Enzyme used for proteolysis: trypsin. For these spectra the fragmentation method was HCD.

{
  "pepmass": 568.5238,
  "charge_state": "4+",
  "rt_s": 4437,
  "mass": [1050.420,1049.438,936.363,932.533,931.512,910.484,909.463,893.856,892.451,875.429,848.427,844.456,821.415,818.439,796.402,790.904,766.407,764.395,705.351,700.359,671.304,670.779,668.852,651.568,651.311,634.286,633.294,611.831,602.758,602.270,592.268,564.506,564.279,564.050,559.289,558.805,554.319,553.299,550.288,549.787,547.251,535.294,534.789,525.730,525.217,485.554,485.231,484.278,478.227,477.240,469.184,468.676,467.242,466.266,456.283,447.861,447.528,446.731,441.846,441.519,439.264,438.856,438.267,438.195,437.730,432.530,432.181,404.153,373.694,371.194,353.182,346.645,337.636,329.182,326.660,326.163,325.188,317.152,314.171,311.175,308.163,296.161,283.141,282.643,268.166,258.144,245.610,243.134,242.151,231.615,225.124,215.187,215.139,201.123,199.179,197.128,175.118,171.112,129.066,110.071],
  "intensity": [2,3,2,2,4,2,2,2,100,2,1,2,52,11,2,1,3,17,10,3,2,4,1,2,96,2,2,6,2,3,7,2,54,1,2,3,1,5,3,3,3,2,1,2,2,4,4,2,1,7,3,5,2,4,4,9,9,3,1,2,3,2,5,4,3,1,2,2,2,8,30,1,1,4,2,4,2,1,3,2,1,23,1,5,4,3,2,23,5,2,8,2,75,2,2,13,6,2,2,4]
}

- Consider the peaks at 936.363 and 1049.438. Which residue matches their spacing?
  The residue mass of leucine or isoleucine (L/I) is 113.084, which matches the gap of 113.075.

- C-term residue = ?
  R = arginine.

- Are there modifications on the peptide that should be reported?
  None.

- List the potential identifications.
  1. HTNHSDDELPGHLLLDSGASR, 99%

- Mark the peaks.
  y1 175.118, y5 477.240, y6 592.268, y7 705.351, y7^2 353.182, y8 818.439, y9 931.512, y9^2 466.266, y10^2 534.789, y12^2 611.831, b4^2 245.610, b6^2 346.645, b7^2 404.153, b8 936.363, b8^2 468.676, b9 1049.438, b9^2 525.217, b12^2 670.779, b12^3 447.528, b6-H2O^2 337.636, prec-NH3^4 564.279, int. LPG 268.166, immonium H 110.071, b12^3 M+1 447.861

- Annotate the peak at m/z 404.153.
  The peak at m/z 404.153 is b7^2: the first 7 residues (HTNHSDD), charge 2+.